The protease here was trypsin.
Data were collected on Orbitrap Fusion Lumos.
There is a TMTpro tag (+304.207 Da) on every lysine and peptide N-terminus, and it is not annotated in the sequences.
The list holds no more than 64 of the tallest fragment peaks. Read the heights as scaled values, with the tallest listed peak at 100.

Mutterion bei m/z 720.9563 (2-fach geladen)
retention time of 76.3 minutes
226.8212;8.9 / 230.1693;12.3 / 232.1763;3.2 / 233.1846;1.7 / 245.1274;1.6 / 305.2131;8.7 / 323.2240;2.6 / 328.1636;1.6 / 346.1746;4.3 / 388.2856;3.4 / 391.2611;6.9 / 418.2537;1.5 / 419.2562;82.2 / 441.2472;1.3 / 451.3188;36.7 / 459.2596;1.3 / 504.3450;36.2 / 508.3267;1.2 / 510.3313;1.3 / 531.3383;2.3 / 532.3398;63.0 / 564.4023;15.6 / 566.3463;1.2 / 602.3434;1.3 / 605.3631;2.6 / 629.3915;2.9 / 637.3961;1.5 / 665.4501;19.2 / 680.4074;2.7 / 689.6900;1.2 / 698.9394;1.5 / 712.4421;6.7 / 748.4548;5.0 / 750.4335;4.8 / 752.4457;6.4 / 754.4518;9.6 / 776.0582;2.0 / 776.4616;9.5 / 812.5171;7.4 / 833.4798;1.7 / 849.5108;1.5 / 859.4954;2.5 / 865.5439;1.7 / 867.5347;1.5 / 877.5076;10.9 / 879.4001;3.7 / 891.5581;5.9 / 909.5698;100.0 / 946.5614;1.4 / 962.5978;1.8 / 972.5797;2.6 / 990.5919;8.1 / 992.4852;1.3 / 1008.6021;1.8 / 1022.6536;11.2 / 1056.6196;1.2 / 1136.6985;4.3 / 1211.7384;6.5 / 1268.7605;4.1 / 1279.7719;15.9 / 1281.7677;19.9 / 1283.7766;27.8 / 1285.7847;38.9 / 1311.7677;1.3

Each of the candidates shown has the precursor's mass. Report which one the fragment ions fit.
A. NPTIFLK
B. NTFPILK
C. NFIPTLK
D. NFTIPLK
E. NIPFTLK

Candidate E.

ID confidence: 0.99
Peak identities:
245.1274: internal PF
305.2131: intact tag
328.1636: internal PFT-H2O
346.1746: internal PFT
391.2611: a1
419.2562: b1
451.3188: y1
459.2596: internal IPFT
504.3450: a2
532.3398: b2
564.4023: y2
629.3915: b3
665.4501: y3
712.4421: parent-NH3 2+
776.4616: b4
812.5171: y4
849.5108: a5
859.4954: b5-H2O
877.5076: b5
891.5581: y5-H2O
909.5698: y5
962.5978: a6
972.5797: b6-H2O
990.5919: b6
1022.6536: y6